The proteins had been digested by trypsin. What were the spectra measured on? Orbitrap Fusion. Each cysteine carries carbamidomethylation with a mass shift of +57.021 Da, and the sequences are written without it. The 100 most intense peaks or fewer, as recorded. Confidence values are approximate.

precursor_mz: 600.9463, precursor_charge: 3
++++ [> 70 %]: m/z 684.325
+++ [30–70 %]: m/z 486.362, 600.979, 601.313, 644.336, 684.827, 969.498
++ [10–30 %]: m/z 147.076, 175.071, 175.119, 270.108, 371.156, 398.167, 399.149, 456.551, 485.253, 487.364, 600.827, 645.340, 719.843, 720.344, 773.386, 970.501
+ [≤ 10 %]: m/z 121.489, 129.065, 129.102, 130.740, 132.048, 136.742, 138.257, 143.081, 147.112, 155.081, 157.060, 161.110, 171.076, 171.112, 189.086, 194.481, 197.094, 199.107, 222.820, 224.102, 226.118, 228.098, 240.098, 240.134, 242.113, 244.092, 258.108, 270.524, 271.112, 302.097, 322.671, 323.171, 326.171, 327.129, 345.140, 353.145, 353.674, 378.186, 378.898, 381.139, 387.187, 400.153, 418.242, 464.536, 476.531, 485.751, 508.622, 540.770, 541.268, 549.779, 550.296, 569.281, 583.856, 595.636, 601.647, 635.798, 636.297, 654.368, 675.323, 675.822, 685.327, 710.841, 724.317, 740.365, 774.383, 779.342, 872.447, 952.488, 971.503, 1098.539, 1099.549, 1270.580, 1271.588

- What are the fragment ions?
  * 175.12 = y1 +R
* 418.24 = y3 +KD
* 644.34 = y5 +PE
* 322.67 = y5 2+
* 872.45 = y7 +VE
* 969.50 = y8 +P
* 485.25 = y8 2+
* 1098.54 = y9 +E
* 549.78 = y9 2+
* 1270.58 = y11 +GD
* 635.80 = y11 2+
* 684.33 = y12 2+ +P
* 719.84 = y13 2+ +A
* 175.07 = b2 +SS
* 378.19 = y6-H2O 2+
* 540.77 = y9-H2O 2+
* 675.32 = y12-H2O 2+
* 710.84 = y13-H2O 2+
* 157.06 = b2-H2O
* 244.09 = b3-H2O
* 345.14 = b4-H2O
* 147.08 = a2
* 155.08 = int(PG)
* 171.08 = int(ST-H2O)
* 189.09 = int(ST)
* 226.12 = int(APG)
* 270.11 = int(PGD)
* 302.10 = int(GDE)
* 326.17 = int(EPV)
* 399.15 = int(PGDE)
* 271.11 = int(PGD) 13C
* 323.17 = y5 2+ 13C
* 400.15 = int(PGDE) 13C
* 485.75 = y8 2+ 13C
* 541.27 = y9-H2O 2+ 13C
* 636.30 = y11 2+ 13C
* 645.34 = y5 13C
* 675.82 = y12-H2O 2+ 13C
* 684.83 = y12 2+ 13C
* 685.33 = y12 2+ 13C2
* 720.34 = y13 2+ 13C
* 970.50 = y8 13C
* 971.50 = y8 13C2
* 1099.55 = y9 13C
* 1271.59 = y11 13C

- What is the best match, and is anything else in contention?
    SSSTAPGDEPVEPEKDR (0.99)

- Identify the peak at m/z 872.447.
  m/z 872.447 is identified as y7, representing the last 7 residues (VEPEKDR), charge 1+.

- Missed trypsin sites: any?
  1 in total, after K15.

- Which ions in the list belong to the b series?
  b2.